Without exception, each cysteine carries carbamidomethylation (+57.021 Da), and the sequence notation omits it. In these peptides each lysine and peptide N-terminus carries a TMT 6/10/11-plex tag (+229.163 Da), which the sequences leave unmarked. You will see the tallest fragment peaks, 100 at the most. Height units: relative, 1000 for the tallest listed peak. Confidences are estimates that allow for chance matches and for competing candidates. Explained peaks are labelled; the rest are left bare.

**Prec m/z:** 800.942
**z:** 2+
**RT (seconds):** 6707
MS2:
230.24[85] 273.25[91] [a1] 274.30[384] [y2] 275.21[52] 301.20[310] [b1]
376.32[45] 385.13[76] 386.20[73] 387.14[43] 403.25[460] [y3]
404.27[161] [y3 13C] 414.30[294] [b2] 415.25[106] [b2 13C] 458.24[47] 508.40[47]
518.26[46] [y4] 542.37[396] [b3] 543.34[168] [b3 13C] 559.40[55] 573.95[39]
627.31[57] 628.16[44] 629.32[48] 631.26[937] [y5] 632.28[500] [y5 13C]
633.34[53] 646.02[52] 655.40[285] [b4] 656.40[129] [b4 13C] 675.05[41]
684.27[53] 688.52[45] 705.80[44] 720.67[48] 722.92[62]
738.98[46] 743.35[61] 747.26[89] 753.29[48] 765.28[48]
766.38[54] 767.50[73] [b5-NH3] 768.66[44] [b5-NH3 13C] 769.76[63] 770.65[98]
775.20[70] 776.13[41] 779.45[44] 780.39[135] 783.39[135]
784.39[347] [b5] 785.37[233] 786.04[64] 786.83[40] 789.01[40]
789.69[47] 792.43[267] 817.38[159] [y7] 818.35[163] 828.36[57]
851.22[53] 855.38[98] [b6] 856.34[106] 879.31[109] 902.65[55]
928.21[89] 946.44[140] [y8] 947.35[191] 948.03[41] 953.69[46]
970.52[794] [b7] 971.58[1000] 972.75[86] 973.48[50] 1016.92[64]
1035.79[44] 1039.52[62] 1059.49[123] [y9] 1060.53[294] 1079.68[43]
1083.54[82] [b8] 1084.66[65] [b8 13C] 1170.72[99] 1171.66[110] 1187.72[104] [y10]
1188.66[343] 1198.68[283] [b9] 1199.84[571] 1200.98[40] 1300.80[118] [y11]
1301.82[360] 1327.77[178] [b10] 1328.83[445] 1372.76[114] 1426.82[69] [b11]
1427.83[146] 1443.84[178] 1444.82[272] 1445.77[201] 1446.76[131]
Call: ALQIEADLDEVR (near certain, 99%)
Formula: C66[13C]4H118N17[15N]O24
Intensity explained: 46%
Cleavages seen: 11 of 11
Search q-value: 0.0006
From protein: Uncharacterized protein (PAPYR_5296, A0ABQ8UHS0)
Protein positions: 940-951
Taxon: Paratrimastix pyriformis
Observed mass: 1599.869 Da
Order not fixed by the main ion series: none

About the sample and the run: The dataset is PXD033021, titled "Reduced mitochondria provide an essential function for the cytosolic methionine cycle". Origin (species): Paratrimastix pyriformis. Recorded for this sample: material: cells; tmt channels: differential centrifugation subcellular fractions (LOPIT). Proteins were proteolysed with trypsin. Spectra were recorded on Orbitrap Fusion using CID fragmentation. Fragment m/z values are accurate only to about 0.5.